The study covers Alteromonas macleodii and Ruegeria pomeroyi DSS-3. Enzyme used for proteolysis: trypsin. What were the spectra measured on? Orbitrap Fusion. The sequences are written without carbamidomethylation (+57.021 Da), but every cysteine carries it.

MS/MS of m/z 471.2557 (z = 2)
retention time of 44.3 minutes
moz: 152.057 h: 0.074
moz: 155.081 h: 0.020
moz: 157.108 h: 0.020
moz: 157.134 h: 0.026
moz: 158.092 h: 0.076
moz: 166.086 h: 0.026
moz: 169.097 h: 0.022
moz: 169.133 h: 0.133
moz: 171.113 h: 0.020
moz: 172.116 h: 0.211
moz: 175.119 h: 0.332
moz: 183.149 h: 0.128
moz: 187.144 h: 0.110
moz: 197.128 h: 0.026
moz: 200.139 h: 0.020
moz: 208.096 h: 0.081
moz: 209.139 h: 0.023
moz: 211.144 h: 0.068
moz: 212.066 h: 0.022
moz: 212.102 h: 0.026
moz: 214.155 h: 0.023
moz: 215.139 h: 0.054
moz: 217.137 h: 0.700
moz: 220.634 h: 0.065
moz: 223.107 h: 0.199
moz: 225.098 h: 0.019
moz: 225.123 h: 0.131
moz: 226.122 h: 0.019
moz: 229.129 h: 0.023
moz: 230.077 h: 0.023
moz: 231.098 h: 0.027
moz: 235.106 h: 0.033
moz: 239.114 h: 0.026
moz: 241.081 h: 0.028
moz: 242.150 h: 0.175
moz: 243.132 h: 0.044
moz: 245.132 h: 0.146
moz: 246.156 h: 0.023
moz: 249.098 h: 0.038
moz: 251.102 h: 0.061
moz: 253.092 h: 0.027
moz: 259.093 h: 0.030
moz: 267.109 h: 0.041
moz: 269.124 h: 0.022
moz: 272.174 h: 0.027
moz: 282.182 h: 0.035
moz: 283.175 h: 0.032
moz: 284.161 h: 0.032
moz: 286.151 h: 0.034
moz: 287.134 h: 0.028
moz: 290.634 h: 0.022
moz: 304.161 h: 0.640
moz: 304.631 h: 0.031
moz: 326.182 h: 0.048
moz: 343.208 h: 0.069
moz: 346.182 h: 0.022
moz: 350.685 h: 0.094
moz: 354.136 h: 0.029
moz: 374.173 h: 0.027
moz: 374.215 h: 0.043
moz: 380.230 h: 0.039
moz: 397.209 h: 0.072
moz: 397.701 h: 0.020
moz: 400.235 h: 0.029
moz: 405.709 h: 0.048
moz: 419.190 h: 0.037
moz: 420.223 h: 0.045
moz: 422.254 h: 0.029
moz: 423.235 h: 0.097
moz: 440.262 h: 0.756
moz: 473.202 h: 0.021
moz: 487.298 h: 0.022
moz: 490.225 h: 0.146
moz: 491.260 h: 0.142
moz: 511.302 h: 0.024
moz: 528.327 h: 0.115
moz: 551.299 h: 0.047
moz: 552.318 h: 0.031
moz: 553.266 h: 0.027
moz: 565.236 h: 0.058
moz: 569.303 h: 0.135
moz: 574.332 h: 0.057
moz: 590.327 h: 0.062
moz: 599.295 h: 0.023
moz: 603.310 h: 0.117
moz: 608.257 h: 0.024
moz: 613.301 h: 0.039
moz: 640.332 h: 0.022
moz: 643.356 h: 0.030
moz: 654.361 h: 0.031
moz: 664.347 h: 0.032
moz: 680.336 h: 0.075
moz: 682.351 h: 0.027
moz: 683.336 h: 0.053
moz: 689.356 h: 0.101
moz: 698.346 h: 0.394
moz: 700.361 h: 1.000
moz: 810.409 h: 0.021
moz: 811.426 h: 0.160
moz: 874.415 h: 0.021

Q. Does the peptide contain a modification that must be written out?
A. Nope.

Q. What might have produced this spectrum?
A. IQPLADER
Match probability: 99%

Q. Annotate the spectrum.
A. y1-H2O = 157.11, y1-NH3 = 158.09, y1 = 175.12, a2 = 214.16, b2-NH3 = 225.12, b2 = 242.15, int PLA = 282.18, y2-H2O = 286.15, y2-NH3 = 287.13, y2 = 304.16, y6++ = 350.69, int PLAD = 397.21, y7-H2O++ = 405.71, y3 = 419.19, y4-NH3 = 473.20, y4 = 490.23, y5 = 603.31, y6-H2O = 682.35, y6-NH3 = 683.34, y6 = 700.36, y7-H2O = 810.41
Likely also present: MLEEPPAR [z=2] - b2 = 245.13, y2 = 246.16, y3 = 343.21, b3 = 374.17, y4 = 440.26, y5 = 569.30, y6 = 698.35, y7 = 811.43